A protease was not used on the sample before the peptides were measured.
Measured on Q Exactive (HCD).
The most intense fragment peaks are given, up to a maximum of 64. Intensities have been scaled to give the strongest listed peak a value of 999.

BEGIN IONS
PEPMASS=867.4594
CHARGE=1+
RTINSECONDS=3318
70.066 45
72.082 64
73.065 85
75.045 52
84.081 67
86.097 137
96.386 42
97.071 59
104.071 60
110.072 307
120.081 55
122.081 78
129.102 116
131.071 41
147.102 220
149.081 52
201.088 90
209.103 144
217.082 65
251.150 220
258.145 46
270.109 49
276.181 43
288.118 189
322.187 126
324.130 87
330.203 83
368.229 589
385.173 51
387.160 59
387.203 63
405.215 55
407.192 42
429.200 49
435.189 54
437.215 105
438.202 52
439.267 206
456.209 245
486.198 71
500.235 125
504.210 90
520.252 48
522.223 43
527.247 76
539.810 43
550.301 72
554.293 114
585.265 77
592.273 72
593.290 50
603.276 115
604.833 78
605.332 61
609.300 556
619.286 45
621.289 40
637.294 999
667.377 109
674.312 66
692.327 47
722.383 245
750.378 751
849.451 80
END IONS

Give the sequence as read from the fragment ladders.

The neutral mass is 866.452 Da for the 1+ precursor at m/z 867.4594.

y-ion ladder, read starting at the C-terminus, from H2O plus a proton (19.018):
y? 368.229: +349.211 = an open gap
y? 439.267: +71.038 = A
y? 554.293: +115.026 = D
y? 667.377: +113.084 = L/I
Last y ion to whole peptide (MH+): 200.08 = a gap consistent with A + E

For the b series, read from the N-terminus and start from a proton (1.007):
b2 201.088: +200.081 = a gap consistent with A + E, or C + P
b4 429.200: +228.112 = a gap consistent with D + L/I, or E + V, or M + P
b5 500.235: +71.035 = A
b6 637.294: +137.059 = H
b7 750.378: +113.084 = L/I
What remains between the final b ion and the whole peptide (MH+, less water)? 99.07 = V

From these steps alone: [200.081 Da]LDAHLV. L is written for L/I.

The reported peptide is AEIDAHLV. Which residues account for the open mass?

200.081: AE, 200.080 by calculation
Calculated mass 866.450 Da; observed 866.452 Da.

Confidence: 0.99
Assignments: {"V immonium": 72.08, "L/I immonium": 86.10, "H immonium": 110.07, "b2": 201.09, "AH internal": 209.10, "HL internal": 251.15, "AHL internal": 322.19, "DAH internal": 324.13, "y3": 368.23, "b4": 429.20, "IDAH internal": 437.22, "y4": 439.27, "b5": 500.24, "y5": 554.29, "a6": 609.30, "b6-H2O": 619.29, "b6": 637.29, "y6": 667.38, "a7": 722.38, "b7": 750.38, "precursor-H2O": 849.45}
Likely co-fragmented peptide: SEAFSVASA/1 at m/z 868.40, with b2 217.08, b3 288.12, b4 435.19, b5 522.22, b6 621.29, b7 692.33